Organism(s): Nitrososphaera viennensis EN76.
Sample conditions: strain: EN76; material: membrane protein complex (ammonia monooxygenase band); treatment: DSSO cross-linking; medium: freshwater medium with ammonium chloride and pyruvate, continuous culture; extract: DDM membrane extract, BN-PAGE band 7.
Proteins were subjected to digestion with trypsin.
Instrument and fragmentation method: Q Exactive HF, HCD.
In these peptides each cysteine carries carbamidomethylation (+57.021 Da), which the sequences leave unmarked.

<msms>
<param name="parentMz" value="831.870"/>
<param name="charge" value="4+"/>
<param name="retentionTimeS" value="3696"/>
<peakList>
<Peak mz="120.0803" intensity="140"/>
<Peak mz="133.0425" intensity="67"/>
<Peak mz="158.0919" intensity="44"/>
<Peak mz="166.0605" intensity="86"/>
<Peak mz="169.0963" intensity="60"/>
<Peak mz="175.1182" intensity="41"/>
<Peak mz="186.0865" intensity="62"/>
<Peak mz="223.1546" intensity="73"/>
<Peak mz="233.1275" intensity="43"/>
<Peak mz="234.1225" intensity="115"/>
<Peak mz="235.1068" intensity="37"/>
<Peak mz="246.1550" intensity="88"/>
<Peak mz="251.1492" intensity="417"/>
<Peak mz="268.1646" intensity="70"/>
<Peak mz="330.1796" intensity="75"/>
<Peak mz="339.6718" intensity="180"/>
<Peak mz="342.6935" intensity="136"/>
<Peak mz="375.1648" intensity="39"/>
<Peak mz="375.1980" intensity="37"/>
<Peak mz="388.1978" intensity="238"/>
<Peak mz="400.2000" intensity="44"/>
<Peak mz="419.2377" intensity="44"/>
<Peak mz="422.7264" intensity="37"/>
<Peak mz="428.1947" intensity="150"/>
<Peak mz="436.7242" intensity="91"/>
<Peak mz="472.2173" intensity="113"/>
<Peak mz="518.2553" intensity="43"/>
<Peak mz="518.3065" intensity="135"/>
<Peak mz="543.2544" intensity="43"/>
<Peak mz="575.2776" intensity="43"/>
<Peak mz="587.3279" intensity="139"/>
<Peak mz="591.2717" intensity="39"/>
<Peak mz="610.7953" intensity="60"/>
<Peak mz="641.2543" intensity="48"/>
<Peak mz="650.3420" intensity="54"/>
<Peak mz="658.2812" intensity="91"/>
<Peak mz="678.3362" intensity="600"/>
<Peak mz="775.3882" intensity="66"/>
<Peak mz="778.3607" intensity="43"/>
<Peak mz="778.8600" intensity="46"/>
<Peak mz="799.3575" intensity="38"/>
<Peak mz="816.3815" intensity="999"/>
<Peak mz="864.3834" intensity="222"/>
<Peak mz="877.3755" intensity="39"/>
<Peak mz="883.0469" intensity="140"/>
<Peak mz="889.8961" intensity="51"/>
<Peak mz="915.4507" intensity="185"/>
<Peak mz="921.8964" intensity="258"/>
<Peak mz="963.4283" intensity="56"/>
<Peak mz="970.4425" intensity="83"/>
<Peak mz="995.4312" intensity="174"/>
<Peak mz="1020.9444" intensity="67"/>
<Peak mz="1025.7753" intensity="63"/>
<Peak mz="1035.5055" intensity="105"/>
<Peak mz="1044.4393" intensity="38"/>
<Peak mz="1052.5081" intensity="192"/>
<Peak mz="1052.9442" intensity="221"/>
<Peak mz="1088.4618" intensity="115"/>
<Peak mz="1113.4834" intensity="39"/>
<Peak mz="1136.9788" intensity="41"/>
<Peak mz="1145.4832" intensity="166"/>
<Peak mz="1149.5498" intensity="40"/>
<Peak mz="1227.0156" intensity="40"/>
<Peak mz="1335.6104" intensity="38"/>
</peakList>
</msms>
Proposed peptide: LHPAVCPPYNADFDGDEM[Oxidation]NLHVPQSEEAR
Estimated confidence: 0.99
Molecular formula: C142H210N40O49S2
Intensity explained: 87%
Backbone bonds with an ion: 20 of 28
Organism: Nitrososphaera viennensis
Order not shown by the fragments: L1-H2, P3-A4, G15-D16, E17-L20, P23-Q24, S25-E26
Annotated peaks: 175.1182 y1+; 246.1550 y2+; 375.1980 y3+; 591.2717 y5+; 816.3815 y7+; 915.4507 y8+; 1052.5081 y9+; 778.3607 y13++; 864.3834 y15++; 921.8964 y16++; 995.4312 y17++; 1052.9442 y18++; 1088.4618 y19++; 1145.4832 y20++; 1227.0156 y21++; 883.0469 y23+++; 251.1492 b2+; 419.2377 b4+; 518.3065 b5+; 678.3362 b6+; 339.6718 b6++; 775.3882 b7+; 388.1978 b7++; 436.7242 b8++; 1035.5055 b9+; 518.2553 b9++; 1149.5498 b10+; 575.2776 b10++; 610.7953 b11++; 1335.6104 b12+; 799.3575 b14++; 1136.9788 b20++; 158.0919 y1-NH3+; 889.8961 y16-CH4SO++; 963.4283 y17-CH4SO++; 1020.9444 y18-CH4SO++; 1044.4393 y18-NH3++; 1113.4834 y20-CH4SO++; 223.1546 a2+; 650.3420 a6+; 169.0963 int. PA; 186.0865 int. NA; 268.1646 int. PAV; 375.1648 int. PYN; 428.1947 int. PAVC; 472.2173 int. PPYN; 543.2544 int. PPYNA; 658.2812 int. PPYNAD; 120.0803 imm. F; 133.0425 imm. C(cam); 778.8600 y13++ isotope